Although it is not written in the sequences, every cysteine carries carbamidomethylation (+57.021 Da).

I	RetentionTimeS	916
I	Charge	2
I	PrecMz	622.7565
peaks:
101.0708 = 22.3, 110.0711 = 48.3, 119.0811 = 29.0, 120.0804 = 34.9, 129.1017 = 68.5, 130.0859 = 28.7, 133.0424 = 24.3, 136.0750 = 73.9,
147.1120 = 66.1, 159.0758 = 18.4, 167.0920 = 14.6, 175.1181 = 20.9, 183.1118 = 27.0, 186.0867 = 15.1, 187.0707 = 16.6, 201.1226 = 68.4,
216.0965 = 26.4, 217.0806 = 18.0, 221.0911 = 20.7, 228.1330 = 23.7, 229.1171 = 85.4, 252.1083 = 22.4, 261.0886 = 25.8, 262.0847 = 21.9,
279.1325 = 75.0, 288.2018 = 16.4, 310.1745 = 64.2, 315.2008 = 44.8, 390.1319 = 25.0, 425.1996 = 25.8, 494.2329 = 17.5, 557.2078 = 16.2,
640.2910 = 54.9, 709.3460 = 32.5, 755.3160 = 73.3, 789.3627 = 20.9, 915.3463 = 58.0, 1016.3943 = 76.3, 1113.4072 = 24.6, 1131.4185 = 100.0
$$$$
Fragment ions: y1 147.1120, y2 310.1745, y3 425.1996, y5 640.2910, y6 755.3160, y7 915.3463, y8 1016.3943, y9 1131.4185, b2 229.1171, y1-H2O 129.1017, y1-NH3 130.0859, y9-H2O 1113.4072, y9-H2O^2 557.2078, a2 201.1226, int(SQ) 216.0965, int(DT) 217.0806, int(TC) 262.0847, Imm-Q 101.0708, Imm-C(cam) 133.0424, Imm-Y 136.0750
Candidates:
  IDTCDSQDYK (confident, 99%)
Mods: only the fixed ones; Calculated mass: 1243.5027 Da; Precursor error: -3.4 ppm; Bonds covered: 8 of 9; Order taken from the database: S6-Q7

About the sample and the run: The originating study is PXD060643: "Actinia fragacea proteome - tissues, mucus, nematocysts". The sample under study is from Actinia fragacea. Experimental condition: extract: SDT buffer protein extract, trypsin digest. The digestion used trypsin. For these measurements the instrument was Q Exactive HF.